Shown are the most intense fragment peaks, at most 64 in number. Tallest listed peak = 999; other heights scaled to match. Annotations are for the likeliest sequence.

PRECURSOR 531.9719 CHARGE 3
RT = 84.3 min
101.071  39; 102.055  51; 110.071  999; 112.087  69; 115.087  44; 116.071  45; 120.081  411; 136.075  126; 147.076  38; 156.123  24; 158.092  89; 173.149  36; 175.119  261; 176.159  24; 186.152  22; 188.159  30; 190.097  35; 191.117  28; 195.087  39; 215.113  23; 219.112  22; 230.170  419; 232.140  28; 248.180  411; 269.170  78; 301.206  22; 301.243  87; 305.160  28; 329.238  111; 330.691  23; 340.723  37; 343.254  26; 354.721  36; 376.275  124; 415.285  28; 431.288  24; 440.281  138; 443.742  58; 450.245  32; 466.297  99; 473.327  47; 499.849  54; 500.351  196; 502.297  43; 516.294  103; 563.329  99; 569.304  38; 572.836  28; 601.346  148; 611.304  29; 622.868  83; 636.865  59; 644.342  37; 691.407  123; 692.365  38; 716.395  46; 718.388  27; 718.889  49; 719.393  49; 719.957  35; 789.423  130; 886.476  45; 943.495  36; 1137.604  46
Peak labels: 175.119 -> y1 | 450.245 -> y4 | 563.329 -> y5 | 692.365 -> y6 | 789.423 -> y7 | 886.476 -> y8 | 443.742 -> y8(2+) | 943.495 -> y9 | 1137.604 -> y11 | 569.304 -> y11(2+) | 301.206 -> b1 | 354.721 -> b5(2+) | 516.294 -> b8(2+) | 572.836 -> b9(2+) | 601.346 -> b10(2+) | 636.865 -> b11(2+) | 158.092 -> y1-NH3 | 305.160 -> y2-NH3 | 440.281 -> b2-NH3 | 269.170 -> b3-NH3(2+) | 691.407 -> b5-NH3 | 102.055 -> Imm-E | 112.087 -> Imm-R-NH3 | 120.081 -> Imm-F | 230.170 -> whole tag
Assignment: [+229.1629]-ARPPGPPELGAFR (confident, 99%)
Molecular formula: C70[13C]4H117N20[15N]O18 | Calculated monoisotopic mass: 1592.8990 Da | Protein: ETS domain-containing transcription factor ERF (Erf, P70459) | Residues: 206-218 | Organism: Mus musculus | Order not fixed by the main ion series: none

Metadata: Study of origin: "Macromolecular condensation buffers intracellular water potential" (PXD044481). Derived from Mus musculus. Recorded for this sample: material: primary lung fibroblasts; tmt channels: control, hypoosmotic, hyperosmotic, low temperature, high temperature (duplicates) mixed in one run. Protein cleavage by trypsin. Instrument: Q Exactive; fragmentation: HCD.